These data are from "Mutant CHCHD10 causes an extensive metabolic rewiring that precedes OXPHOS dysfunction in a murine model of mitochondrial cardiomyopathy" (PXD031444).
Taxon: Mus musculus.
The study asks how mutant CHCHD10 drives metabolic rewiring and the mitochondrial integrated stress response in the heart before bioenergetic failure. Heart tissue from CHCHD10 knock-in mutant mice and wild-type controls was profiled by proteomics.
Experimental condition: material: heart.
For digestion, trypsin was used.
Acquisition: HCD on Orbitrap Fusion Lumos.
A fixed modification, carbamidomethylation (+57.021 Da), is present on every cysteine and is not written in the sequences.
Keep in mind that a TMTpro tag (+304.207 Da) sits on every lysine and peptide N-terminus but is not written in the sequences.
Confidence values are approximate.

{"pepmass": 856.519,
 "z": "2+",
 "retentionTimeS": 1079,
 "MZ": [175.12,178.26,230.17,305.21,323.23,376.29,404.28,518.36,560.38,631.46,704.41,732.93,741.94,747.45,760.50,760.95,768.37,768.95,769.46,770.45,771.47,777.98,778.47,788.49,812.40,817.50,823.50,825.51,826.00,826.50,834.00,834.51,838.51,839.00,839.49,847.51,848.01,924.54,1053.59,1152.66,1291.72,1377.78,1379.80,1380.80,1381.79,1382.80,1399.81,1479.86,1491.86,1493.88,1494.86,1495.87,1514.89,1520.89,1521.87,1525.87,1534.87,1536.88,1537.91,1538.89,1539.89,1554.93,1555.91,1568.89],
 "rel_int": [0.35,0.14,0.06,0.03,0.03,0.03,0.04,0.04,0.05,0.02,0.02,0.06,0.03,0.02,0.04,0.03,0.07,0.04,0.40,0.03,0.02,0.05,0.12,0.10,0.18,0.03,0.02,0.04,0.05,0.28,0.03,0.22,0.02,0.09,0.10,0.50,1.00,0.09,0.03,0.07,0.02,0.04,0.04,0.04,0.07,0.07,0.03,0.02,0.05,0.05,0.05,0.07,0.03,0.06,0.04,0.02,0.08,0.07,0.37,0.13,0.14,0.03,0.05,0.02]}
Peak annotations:
175.12: y1 +R
823.50: y4 +TKD
924.54: y5 +T
1053.59: y6 +E
1152.66: y7 +V
404.28: b1 +V
560.38: b2 +R
788.49: b4 +VE
1537.91: b8
769.46: b8²⁺
771.47: b4-NH3
1520.89: b8-NH3
760.95: b8-NH3²⁺
376.29: a1
631.46: a3
760.50: a4
847.51: precursor-H2O²⁺
848.01: precursor-NH3²⁺
305.21: whole tag
Top hit: VRVETTKDR [near certain]
Formula: C61[13C]14H132N18[15N]4O22
Calculated mass: 1711.0238 Da
From protein: Myosin-binding protein C, cardiac-type (Mybpc3, O70468)
Position in protein: 721-729
Order not fixed by the main ion series: T6-D8